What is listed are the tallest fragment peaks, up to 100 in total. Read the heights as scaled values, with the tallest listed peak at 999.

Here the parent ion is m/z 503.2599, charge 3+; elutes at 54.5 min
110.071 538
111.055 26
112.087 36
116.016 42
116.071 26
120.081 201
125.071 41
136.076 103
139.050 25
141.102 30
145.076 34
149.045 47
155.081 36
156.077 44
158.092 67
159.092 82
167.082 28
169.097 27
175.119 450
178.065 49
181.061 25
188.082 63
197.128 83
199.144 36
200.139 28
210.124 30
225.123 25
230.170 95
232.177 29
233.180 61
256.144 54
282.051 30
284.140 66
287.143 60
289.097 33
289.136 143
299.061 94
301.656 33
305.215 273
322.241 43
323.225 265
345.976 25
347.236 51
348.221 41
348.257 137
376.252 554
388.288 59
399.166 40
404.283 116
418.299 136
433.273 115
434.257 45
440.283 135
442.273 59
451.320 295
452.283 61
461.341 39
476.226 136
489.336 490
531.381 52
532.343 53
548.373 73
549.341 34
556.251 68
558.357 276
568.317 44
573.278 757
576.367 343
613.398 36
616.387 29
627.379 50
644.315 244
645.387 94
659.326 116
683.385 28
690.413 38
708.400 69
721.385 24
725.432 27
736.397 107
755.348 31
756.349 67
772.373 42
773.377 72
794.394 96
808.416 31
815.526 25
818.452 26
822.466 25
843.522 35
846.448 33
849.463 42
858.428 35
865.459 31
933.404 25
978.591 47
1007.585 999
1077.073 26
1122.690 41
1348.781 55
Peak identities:
  112.087 R-NH3 immonium
  158.092 y1-NH3
  159.092 W immonium
  175.119 y1
  287.143 y4++
  305.215 cleaved tag
  348.257 a1
  376.252 b1
  399.166 internal PWD
  461.341 a2
  476.226 y3
  489.336 b2
  548.373 a3
  556.251 y4-NH3
  558.357 b3-H2O
  573.278 y4
  576.367 b3
  644.315 y5
  708.400 a4
  736.397 b4
  755.348 y6-NH3
  772.373 y6
  846.448 b5-H2O
Peptide call: (tmtpro)-ALSC(cam)QAPWDR [99%]
Mods: a TMTpro tag on the N-terminus and carbamidomethylation on C4 | Molecular formula: C59[13C]7H103N17[15N]2O19S | Error: +0.3 ppm | Share of listed intensity explained: 42% | Bond coverage: 8 of 9 | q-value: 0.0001 | Neutral mass: 1506.758 Da | Order not shown by the fragments: W8-D9

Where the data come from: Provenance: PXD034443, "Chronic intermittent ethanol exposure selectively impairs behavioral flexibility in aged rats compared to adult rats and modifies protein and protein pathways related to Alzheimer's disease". Sample: Rattus norvegicus. Sample conditions: material: hippocampus; time: aged (70 weeks old at start); tmt mix: ethanol gavage and water gavage rats; fraction: 3. Proteins were cut into peptides with trypsin. Instrument used: Q Exactive HF.